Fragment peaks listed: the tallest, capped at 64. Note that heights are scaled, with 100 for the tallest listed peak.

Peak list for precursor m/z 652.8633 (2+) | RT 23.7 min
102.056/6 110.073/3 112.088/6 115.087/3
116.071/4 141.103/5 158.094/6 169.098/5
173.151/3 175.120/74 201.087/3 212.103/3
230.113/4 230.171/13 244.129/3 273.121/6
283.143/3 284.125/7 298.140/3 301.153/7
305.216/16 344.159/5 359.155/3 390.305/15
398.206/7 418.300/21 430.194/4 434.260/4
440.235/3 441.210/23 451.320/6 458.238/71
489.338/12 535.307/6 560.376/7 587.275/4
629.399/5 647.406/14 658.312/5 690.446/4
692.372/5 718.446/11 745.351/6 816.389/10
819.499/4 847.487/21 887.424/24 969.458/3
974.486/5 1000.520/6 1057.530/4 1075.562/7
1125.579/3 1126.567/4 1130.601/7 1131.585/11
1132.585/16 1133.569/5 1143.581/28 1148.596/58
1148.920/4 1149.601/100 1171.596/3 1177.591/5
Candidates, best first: {"(tmtpro)-IAASAEPADR": 0.99}
Theoretical neutral mass: 1303.7057 Da
Matched intensity: 56%
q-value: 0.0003
Protein's organism: Mus musculus
Stretches of unproven order: P7-D9
Assignments:
102.06,imm. E
112.09,imm. R-NH3
141.10,internal PA-CO
158.09,y1-NH3
169.10,internal PA
175.12,y1
201.09,internal AE
212.10,internal AAS-H2O
230.11,internal AAS
273.12,y2-NH3
284.13,internal PAD
298.14,internal AEP
301.15,internal AASA
305.22,tag ion
344.16,y3-NH3
359.16,internal ASAE
390.31,a1
418.30,b1
441.21,y4-NH3
458.24,y4
489.34,b2
560.38,b3
587.28,y5
629.40,b4-H2O
647.41,b4
658.31,y6
690.45,a5
718.45,b5
745.35,y7
816.39,y8
847.49,b6
887.42,y9
1130.60,b9

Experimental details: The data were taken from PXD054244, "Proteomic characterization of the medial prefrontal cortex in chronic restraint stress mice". The sample material stems from Mus musculus. Experimental condition: material: medial prefrontal cortex. Protein cleavage by trypsin. Acquisition instrument: Orbitrap Fusion Lumos.